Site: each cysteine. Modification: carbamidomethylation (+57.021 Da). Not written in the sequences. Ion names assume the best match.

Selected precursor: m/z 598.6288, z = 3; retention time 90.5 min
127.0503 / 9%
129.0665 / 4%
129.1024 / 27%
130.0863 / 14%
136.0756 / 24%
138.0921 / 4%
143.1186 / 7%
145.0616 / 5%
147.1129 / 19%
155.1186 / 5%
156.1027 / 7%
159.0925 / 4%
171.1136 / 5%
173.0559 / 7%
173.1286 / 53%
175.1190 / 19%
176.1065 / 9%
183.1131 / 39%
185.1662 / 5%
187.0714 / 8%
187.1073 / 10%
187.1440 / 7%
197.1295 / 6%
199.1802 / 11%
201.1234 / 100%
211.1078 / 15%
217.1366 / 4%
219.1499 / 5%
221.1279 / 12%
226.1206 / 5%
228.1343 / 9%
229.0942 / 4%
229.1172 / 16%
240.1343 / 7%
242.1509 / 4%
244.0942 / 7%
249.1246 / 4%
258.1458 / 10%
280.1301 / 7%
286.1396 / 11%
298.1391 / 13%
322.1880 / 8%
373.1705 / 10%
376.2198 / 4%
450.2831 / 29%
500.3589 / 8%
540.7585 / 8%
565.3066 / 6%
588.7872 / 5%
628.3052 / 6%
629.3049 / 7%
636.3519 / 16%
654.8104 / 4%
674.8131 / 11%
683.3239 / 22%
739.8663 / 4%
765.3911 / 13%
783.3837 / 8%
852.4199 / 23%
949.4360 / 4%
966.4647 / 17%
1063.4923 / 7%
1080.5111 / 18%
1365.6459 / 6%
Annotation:
* 129.1024 = y1-H2O
* 130.0863 = y1-NH3
* 143.1186 = LG-CO internal
* 145.0616 = GD-CO internal
* 147.1129 = y1
* 171.1136 = LG internal
* 173.0559 = GD internal
* 187.0714 = AD internal
* 187.1073 = VS internal
* 201.1234 = a2
* 211.1078 = b2-H2O
* 228.1343 = LN internal
* 229.0942 = NN internal
* 229.1172 = b2
* 240.1343 = SLG-H2O internal
* 258.1458 = SLG internal
* 286.1396 = LGD internal
* 298.1391 = b3-H2O
* 373.1705 = SLGD internal
* 450.2831 = y3
* 540.7585 = y9^2
* 565.3066 = y4
* 588.7872 = y10-NH3^2
* 636.3519 = y5
* 654.8104 = y11^2
* 674.8131 = y12-NH3^2
* 683.3239 = y12^2
* 739.8663 = y13^2
* 765.3911 = y6
* 783.3837 = y14^2
* 852.4199 = y7
* 949.4360 = y8-NH3
* 966.4647 = y8
* 1063.4923 = y9-NH3
* 1080.5111 = y9
* 1365.6459 = y12
Best hit: EVSLGDLNNSEADFRK (99%)
Intensity explained: 64%
From protein: Small ribosomal subunit protein eS1 (rps-3A, P48154)
Precursor neutral mass: 1792.865 Da
Termini: one end was not made by the enzyme

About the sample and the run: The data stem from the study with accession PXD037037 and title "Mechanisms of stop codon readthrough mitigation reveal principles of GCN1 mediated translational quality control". Species listed for the study: Caenorhabditis elegans and Homo sapiens. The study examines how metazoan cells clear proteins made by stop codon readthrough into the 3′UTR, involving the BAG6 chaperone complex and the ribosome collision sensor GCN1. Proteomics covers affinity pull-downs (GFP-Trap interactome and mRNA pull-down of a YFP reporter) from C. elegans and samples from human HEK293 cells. The proteins underwent trypsin digestion. The peptide ions were fragmented by HCD; the mass spectrometer was Q Exactive HF.